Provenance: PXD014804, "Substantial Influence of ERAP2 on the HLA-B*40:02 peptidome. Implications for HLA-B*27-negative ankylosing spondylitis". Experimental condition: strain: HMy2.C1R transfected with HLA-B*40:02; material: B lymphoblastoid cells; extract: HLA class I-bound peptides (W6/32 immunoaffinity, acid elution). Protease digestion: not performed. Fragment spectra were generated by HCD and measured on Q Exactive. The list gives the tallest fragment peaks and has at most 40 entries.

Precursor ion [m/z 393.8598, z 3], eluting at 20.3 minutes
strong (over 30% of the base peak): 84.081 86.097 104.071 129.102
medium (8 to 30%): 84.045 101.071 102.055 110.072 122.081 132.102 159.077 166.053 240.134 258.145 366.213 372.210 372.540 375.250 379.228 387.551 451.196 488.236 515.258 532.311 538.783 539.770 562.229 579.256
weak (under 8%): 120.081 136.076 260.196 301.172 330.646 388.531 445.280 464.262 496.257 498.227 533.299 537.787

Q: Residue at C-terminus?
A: Methionine [M].

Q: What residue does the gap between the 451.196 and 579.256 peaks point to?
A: Gap: 128.060 | Match: glutamine (Q) | Residue mass: 128.059

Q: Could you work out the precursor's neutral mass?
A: First m/z − 1.00728, then × 3: 1178.558 Da.

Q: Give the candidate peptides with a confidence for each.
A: KETELQREM(+15.99)
Probability correct: 0.99
Could also be: none

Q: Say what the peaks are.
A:
- imm. L/I, 86.097
- imm. K-NH3, 84.081
- imm. E-H2O, 84.045
- y4+, 579.256
- b4+, 488.236
- y4-NH3+, 562.229
- b2-H2O+, 240.134
- imm. E, 102.055
- y3+, 451.196
- imm. Q, 101.071
- y4-CH4SO+, 515.258
- y1+, 166.053
- b2+, 258.145

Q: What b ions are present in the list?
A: b2 and b4.